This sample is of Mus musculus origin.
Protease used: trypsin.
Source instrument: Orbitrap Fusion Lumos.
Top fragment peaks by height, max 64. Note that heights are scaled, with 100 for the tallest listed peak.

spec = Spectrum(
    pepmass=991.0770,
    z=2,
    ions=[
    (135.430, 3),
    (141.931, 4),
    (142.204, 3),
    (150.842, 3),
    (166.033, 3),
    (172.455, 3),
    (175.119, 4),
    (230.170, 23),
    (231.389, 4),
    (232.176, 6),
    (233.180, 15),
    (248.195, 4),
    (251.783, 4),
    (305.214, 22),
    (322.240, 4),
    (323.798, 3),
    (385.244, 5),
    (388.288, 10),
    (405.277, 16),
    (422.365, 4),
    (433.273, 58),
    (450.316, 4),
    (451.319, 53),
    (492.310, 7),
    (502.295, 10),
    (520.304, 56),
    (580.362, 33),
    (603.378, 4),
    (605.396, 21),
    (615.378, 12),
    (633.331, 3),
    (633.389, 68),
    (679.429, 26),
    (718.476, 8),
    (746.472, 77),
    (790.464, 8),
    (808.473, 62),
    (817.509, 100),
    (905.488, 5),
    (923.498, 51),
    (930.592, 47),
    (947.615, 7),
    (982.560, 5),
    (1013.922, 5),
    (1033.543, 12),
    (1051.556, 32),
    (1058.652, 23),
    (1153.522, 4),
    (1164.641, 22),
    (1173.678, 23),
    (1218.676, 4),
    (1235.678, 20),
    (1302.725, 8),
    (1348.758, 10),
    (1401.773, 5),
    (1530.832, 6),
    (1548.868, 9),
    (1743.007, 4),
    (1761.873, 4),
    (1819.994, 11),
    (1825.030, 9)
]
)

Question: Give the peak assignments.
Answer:
* 305.214 = cleaved tag
* 385.244 = SILA internal
* 405.277 = a1
* 433.273 = b1
* 451.319 = y1
* 492.310 = a2
* 502.295 = b2-18
* 520.304 = b2
* 580.362 = y2
* 605.396 = a3
* 615.378 = b3-18
* 633.389 = b3
* 679.429 = y3
* 718.476 = a4
* 746.472 = b4
* 790.464 = y4-18
* 808.473 = y4
* 817.509 = b5
* 905.488 = y5-18
* 923.498 = y5
* 930.592 = b6
* 982.560 = prec-17(2+)
* 1033.543 = y6-18
* 1051.556 = y6
* 1058.652 = b7
* 1164.641 = y7
* 1173.678 = b8
* 1235.678 = y8
* 1302.725 = b9
* 1348.758 = y9
* 1530.832 = b11
* 1548.868 = y11

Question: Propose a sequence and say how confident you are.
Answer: [TMTpro]-QSILAIQN[Deamidated]EVEK[TMTpro]
Conf.: near certain, 99%

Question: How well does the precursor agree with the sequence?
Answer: Against the calculated m/z of 991.0767, the error is +0.3 ppm.

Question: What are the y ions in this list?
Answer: y1, y2, y3, y4, y5, y6, y7, y8, y9 and y11.

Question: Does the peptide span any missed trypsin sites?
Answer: No, none.